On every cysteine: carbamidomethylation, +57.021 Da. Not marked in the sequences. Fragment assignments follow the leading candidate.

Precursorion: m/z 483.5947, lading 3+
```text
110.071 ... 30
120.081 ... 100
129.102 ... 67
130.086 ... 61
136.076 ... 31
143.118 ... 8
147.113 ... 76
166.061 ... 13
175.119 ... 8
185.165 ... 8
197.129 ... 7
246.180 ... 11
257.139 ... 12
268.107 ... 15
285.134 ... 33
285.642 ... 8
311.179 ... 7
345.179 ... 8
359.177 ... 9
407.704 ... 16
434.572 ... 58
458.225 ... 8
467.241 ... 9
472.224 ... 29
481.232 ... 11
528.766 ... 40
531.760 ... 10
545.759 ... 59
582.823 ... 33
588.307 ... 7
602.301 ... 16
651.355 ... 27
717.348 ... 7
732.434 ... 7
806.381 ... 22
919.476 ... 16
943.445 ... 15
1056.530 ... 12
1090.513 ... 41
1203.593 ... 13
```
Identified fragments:
147.113 y_1 +K
246.180 y_2 +V
732.434 y_6
582.823 y_9++ +ERF
651.355 y_10++ +H
434.572 y_10+++
285.134 b_2 +FH
285.642 b_4++ +ER
717.348 b_5 +F
359.177 b_5++
407.704 b_6++ +P
481.232 b_7++ +F
1090.513 b_8 +E
545.759 b_8++
1203.593 b_9 +L
602.301 b_9++
129.102 y_1-H2O
130.086 y_1-NH3
943.445 b_7-H2O
257.139 a_2
110.071 H immonium
120.081 F immonium
Top hit: FHERFPFELVK
Chance of being right: 0.50
Other possibilities: FHERFPFEIVK 0.50
Mass alone cannot separate the I and L versions.
Precursor neutral mass: 1447.762 Da

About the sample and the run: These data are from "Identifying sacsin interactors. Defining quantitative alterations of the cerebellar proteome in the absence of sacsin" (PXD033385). The study covers Homo sapiens and Mus musculus. Recorded for this sample: strain: C57BL/6; material: cerebellum; genotype: Sacs knockout; extract: whole tissue lysate (8 M urea); method: Orbitrap Exploris 480. Proteolytic enzyme: trypsin. Fragmentation mode: HCD.